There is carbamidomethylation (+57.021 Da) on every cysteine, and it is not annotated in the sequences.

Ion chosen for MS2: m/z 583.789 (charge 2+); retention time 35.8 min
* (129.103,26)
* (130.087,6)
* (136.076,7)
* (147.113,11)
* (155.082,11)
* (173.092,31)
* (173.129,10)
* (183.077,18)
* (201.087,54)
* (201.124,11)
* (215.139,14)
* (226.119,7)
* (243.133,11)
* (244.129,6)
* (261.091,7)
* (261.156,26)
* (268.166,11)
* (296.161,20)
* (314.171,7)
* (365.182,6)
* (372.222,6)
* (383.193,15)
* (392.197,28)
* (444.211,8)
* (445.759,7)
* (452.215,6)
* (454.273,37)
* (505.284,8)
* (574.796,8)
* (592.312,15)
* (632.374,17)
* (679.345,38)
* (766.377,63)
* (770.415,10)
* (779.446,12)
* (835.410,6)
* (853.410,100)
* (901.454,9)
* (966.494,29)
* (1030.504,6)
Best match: Q[+0.9840]ALSSSSIMNK
Conf.: 0.99
Modified residues: deamidation on Q1
Cleavages seen: 9 of 10
Source protein: Tropomodulin-1 (TMOD1, P28289)
Species: Homo sapiens
Neutral mass: 1165.563 Da
Order not shown by the fragments: Q1-A2
Peak annotations:
* 129.103 = y1-H2O
* 130.087 = y1-NH3
* 147.113 = y1
* 173.092 = a2
* 173.129 = int(LS-CO)
* 183.077 = b2-H2O
* 201.087 = b2
* 201.124 = int(LS)
* 244.129 = y2-NH3
* 261.156 = y2
* 296.161 = b3-H2O
* 314.171 = b3
* 383.193 = b4-H2O
* 392.197 = y3
* 505.284 = y4
* 592.312 = y5
* 679.345 = y6
* 766.377 = y7
* 853.410 = y8
* 966.494 = y9

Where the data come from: Derived from Homo sapiens. The data were collected using HCD fragmentation.